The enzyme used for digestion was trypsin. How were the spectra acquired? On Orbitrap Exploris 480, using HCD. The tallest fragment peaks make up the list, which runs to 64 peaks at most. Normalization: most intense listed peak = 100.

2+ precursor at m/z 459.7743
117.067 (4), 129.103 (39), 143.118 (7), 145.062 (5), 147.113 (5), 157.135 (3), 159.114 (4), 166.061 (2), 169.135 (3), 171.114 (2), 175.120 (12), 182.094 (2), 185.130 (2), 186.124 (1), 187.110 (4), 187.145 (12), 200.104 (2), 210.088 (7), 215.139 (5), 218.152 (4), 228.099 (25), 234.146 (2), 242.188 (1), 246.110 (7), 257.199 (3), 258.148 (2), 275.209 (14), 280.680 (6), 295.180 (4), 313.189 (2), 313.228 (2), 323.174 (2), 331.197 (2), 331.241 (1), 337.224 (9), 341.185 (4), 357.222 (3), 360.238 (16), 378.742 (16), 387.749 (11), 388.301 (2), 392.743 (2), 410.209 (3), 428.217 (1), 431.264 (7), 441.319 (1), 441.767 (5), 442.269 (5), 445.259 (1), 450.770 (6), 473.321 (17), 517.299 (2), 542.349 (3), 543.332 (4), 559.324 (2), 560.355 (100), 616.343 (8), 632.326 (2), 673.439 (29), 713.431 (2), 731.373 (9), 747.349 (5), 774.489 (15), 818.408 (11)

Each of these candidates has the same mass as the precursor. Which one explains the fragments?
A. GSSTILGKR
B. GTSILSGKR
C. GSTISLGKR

C fits best.

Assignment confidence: almost certain
Ions assigned:
a(2)+: 117.067
int(LG-CO): 143.118
b(2)+: 145.062
int(LG): 171.114
y(1)+: 175.120
int(GK): 186.124
int(TI-CO): 187.145
int(TI): 215.139
b(3)-H2O+: 228.099
b(3)+: 246.110
int(SLG): 258.148
y(5)++: 280.680
y(6)++: 337.224
b(4)-H2O+: 341.185
y(3)+: 360.238
y(7)-H2O++: 378.742
y(7)++: 387.749
b(5)-H2O+: 428.217
y(8)++: 431.264
prec-H2O++: 450.770
y(4)+: 473.321
y(5)-H2O+: 542.349
y(5)-NH3+: 543.332
y(5)+: 560.355
y(6)+: 673.439
y(7)+: 774.489